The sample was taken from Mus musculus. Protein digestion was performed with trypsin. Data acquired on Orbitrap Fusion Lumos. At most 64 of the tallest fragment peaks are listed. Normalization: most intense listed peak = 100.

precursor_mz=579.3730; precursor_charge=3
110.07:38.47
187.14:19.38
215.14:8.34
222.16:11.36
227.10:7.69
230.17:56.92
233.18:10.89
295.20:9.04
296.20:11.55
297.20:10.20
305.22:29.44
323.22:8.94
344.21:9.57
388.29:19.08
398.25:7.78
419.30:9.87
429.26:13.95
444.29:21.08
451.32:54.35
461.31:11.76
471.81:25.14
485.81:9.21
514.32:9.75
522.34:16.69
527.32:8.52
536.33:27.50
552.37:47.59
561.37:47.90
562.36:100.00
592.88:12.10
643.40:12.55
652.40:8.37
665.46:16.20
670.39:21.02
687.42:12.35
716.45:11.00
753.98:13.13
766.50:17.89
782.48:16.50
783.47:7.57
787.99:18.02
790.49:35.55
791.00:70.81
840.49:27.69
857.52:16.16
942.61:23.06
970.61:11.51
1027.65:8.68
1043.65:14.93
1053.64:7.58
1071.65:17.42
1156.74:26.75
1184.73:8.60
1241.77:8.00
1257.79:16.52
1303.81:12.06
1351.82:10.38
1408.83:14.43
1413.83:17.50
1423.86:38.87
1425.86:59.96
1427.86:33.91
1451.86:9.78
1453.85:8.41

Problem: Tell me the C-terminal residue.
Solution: Lysine (K).

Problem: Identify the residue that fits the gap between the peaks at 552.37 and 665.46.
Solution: The gap is 113.09, which matches leucine or isoleucine (L/I), residue mass 113.08.

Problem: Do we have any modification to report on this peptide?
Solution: Yes, this peptide carries a TMTpro tag on the N-terminus and a TMTpro tag on K10.

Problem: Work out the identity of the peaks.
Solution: 451.32 y1; 552.37 y2; 665.46 y3; 766.50 y4; 461.31 b1; 687.42 b3; 344.21 b3^2; 857.52 b5; 429.26 b5^2; 970.61 b6; 485.81 b6^2; 1071.65 b7; 536.33 b7^2; 1184.73 b8; 592.88 b8^2; 643.40 b9^2; 1257.79 y9-18; 670.39 b3-17; 782.48 b4-18; 783.47 b4-17; 840.49 b5-17; 1053.64 b7-18; 527.32 b7-18^2; 942.61 a6; 1043.65 a7; 1156.74 a8

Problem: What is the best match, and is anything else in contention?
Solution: [TMTpro]-RPELGITLTK[TMTpro] (firm)